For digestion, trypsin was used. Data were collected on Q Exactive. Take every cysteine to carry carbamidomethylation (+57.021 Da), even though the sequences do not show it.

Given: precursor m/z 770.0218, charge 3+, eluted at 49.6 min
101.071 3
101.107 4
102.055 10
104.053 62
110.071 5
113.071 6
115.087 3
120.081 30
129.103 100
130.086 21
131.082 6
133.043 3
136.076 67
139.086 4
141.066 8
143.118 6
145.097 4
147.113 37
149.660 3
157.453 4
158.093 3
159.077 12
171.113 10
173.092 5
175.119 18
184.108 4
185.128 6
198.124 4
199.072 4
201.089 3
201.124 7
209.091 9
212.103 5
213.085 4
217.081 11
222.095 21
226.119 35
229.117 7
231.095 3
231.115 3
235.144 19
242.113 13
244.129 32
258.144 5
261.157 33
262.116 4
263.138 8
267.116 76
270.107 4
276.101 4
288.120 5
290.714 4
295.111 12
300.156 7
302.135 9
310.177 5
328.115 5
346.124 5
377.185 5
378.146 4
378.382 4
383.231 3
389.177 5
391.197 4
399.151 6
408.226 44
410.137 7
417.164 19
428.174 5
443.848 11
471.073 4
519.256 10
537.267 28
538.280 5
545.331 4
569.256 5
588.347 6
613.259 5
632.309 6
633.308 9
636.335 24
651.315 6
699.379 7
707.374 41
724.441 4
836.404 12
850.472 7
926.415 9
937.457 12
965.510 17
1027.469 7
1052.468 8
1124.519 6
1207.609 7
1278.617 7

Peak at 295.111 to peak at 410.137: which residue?
The gap is 115.026, which matches aspartate (D), residue mass 115.027.

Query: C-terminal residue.
The residue is lysine (K).

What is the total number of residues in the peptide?
Peptide length = 21 residues.

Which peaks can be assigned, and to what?
147.113 [y1+], 261.157 [y2+], 131.082 [y2++], 408.226 [y3+], 537.267 [y4+], 636.335 [y5+], 707.374 [y6+], 836.404 [y7+], 937.457 [y8+], 295.111 [b2+], 410.137 [b3+], 651.315 [b5+], 926.415 [b8+], 1027.469 [b9+], 129.103 [y1-H2O+], 130.086 [y1-NH3+], 244.129 [y2-NH3+], 391.197 [y3-NH3+], 519.256 [y4-H2O+], 632.309 [y12-H2O++], 633.308 [b5-H2O+], 389.177 [b7-H2O++], 267.116 [a2+], 141.066 [internal TG-H2O], 143.118 [internal AV-CO], 145.097 [internal TA-CO], 159.077 [internal TG], 171.113 [internal AV], 173.092 [internal TA], 199.072 [internal DT-H2O], 201.089 [internal EA], 201.124 [internal LS], 217.081 [internal DT], 229.117 [internal VE], 258.144 [internal LSG], 262.116 [internal FN], 270.107 [internal TAD-H2O], 276.101 [internal SGM], 288.120 [internal TAD], 300.156 [internal EAV], 302.135 [internal TEA], 328.115 [internal DTE-H2O], 346.124 [internal DTE], 417.164 [internal ADTE], 101.107 [immonium K], 102.055 [immonium E], 104.053 [immonium M], 120.081 [immonium F], 136.076 [immonium Y]

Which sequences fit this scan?
- MYDKLSGMTGTADTEAVEFNK, confident

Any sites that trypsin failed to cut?
1, located after K4.